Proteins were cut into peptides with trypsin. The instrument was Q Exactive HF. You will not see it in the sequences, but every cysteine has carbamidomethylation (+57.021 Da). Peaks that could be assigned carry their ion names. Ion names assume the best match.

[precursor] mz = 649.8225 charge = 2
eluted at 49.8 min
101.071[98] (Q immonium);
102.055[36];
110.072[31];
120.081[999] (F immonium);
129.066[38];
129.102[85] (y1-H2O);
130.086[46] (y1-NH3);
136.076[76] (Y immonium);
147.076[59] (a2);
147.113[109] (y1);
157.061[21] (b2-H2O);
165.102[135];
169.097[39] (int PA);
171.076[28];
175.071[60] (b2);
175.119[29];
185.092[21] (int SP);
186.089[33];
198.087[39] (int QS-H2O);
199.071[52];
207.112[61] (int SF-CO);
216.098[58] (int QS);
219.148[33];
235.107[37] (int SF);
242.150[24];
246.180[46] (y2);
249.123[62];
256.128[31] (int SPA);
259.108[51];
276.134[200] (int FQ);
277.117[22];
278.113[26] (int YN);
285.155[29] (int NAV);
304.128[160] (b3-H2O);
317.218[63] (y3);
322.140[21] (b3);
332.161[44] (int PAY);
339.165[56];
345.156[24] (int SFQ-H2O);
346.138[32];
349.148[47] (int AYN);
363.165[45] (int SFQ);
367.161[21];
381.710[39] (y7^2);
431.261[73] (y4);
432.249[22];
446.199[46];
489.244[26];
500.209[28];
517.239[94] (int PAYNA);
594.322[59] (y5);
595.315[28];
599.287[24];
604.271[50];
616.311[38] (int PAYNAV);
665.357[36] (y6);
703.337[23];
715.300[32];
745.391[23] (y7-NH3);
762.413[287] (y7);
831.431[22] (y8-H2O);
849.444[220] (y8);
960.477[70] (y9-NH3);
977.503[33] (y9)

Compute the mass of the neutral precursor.
1297.630 Da, obtained as 2 × (m/z − 1.00728).

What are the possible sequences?
  SSFQSPAYNAVK [0.99]

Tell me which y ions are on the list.
y1, y2, y3, y4, y5, y6, y7, y8 and y9.

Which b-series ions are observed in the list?
b2 and b3.

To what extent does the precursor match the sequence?
Calculation gives m/z 649.8224, hence an error of +0.1 ppm.

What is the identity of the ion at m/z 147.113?
The ion at m/z 147.113 is y1, corresponding to the last residue (K), charge 1+.